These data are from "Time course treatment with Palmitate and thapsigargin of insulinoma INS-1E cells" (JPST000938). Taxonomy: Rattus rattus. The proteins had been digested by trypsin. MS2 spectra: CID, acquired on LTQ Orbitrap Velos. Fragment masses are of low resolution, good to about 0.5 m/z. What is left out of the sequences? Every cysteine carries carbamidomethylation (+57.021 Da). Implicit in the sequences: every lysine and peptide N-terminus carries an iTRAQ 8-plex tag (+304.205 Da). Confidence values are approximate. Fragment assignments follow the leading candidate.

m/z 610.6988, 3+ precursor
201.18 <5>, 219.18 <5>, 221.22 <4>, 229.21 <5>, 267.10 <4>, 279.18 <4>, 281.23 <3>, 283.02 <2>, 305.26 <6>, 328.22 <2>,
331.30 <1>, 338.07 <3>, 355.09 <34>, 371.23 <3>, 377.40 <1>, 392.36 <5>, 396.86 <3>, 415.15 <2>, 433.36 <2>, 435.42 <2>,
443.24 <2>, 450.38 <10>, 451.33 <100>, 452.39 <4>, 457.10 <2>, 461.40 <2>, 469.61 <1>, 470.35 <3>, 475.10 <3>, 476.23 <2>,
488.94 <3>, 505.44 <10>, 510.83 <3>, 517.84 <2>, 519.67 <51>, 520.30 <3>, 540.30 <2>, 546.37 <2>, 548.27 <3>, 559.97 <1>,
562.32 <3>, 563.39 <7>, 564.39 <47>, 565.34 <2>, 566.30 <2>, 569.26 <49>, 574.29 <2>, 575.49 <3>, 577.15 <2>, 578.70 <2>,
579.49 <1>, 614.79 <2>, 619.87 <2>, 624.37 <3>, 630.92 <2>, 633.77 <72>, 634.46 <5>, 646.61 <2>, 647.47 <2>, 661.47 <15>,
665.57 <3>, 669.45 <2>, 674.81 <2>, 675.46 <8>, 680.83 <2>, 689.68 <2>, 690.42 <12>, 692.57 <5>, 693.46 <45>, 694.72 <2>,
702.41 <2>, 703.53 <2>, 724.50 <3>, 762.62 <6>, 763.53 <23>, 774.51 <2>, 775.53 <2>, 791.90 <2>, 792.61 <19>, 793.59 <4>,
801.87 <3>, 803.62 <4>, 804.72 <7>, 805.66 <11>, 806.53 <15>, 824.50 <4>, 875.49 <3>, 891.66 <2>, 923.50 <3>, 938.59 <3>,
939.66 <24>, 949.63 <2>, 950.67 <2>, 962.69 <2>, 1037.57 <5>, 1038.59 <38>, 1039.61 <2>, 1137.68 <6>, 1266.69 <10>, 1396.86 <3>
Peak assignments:
y1 +K 451.33
y2 +L 564.39
y3 +E 693.46
y4 +V 792.61
b1 +S 392.36
b2 +I 505.44
b3 +G 562.32
b4 +V 661.47
b5 +Y 824.50
b6 +D 939.66
b6^2 470.35
b7 +V 1038.59
b7^2 519.67
b8 +V 1137.68
b8^2 569.26
b9 +E 1266.69
b9^2 633.77
b10^2 +L 690.42
y3-H2O 675.46
b5-H2O 806.53
b7-H2O^2 510.83
y1 M+1 452.39
y2 M+1 565.34
y4 M+1 793.59
b7 M+1 1039.61
First choice: SIGVYDVVELK, probability 99%
Intensity explained: 67%
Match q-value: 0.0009
Precursor neutral mass: 1829.075 Da